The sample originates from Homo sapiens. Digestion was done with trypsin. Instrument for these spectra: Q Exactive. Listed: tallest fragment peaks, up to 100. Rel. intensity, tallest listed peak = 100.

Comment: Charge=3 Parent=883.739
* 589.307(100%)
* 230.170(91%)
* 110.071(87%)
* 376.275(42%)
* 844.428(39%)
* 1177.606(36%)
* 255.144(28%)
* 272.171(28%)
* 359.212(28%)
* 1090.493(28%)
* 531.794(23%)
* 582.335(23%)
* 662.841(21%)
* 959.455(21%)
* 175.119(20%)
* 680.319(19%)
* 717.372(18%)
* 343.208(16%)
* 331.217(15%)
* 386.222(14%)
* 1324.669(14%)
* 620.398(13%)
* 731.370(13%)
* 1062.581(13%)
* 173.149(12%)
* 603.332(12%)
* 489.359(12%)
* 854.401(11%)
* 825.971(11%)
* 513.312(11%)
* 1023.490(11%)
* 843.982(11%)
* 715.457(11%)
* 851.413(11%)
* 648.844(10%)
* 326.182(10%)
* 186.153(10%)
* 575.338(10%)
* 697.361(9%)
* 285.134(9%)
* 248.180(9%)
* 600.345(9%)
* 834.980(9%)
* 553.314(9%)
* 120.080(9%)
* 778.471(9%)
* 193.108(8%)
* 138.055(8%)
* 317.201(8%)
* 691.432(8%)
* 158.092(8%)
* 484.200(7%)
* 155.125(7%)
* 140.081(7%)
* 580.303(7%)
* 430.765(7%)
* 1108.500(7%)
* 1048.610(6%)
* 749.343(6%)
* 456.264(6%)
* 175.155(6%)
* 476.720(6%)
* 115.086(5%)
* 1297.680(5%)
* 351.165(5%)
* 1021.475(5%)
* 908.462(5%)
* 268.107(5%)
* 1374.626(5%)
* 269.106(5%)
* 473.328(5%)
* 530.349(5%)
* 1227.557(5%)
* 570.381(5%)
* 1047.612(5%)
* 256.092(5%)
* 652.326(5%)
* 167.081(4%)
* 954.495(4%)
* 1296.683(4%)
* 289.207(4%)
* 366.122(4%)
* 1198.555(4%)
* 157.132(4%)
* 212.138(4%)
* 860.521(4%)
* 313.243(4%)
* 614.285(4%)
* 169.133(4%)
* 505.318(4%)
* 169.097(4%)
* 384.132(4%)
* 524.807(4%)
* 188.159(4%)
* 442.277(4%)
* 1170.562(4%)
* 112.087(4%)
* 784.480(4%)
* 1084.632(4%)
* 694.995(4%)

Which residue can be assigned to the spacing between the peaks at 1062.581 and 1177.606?
That is a gap of 115.025, so it matches aspartate (D) (residue mass 115.027).

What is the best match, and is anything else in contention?
  (tmt)-SK(tmt)GESDDFHMDFDS(ph)AVAPR (almost certain, 99%)

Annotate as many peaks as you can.
b7(2+) 589.307
cleaved tag 230.170
Imm-H 110.071
y8-H3PO4 844.428
b7 1177.606
y2-NH3 255.144
y2 272.171
y10-H3PO4 1090.493
b6(2+) 531.794
y6-H3PO4 582.335
b8(2+) 662.841
y9-H3PO4 959.455
y1 175.119
y3 343.208
b8 1324.669
b9(2+) 731.370
b6 1062.581
b11(2+) 854.401
y5 513.312
y3-NH3 326.182
y7-H3PO4 697.361
FH internal 285.134
Imm-F 120.080
b1 317.201
y1-NH3 158.092
b7-H2O(2+) 580.303
b4(2+) 430.765
a8 M+1 1297.680
y12-H3PO4 1374.626
HM internal 269.106
y11-H3PO4 1227.557
a8 1296.683
a1 289.207
b4 860.521
y11-H3PO4(2+) 614.285
AP internal 169.097
HMD internal 384.132
y4 442.277
Imm-R-NH3 112.087